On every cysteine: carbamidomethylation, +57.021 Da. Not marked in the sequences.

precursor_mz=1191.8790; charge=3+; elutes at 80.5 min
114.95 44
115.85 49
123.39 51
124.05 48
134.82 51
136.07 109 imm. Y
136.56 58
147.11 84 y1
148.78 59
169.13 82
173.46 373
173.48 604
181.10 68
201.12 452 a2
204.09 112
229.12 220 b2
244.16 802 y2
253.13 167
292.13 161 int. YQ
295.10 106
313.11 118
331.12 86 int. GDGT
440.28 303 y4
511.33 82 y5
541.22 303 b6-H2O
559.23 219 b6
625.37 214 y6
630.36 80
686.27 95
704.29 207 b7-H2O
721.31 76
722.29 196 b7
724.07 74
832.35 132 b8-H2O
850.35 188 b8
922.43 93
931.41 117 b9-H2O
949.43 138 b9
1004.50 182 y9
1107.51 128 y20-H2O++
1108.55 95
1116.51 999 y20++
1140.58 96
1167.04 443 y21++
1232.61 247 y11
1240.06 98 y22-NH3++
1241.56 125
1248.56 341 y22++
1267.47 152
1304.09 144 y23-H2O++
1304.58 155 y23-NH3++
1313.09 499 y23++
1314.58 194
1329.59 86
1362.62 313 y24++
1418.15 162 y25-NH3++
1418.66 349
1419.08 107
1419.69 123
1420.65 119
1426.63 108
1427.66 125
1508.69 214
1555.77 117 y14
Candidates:
1) DLGDGTYQVEYTPYEEGTHSVEVTYDNAPVPK - high, 99%
Formula: C158H229N37O58
Bond coverage: 16 of 31
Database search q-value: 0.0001
Order not shown by the fragments: D1-L2, G3-T6, P13-T18, H19-V21, E22-V23, T24-D26, P29-V30

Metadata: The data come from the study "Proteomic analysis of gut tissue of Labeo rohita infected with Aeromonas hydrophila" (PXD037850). Sample origin: Labeo rohita. Digestion protease: trypsin. The measurements used Orbitrap Fusion as the mass spectrometer and HCD for fragmentation.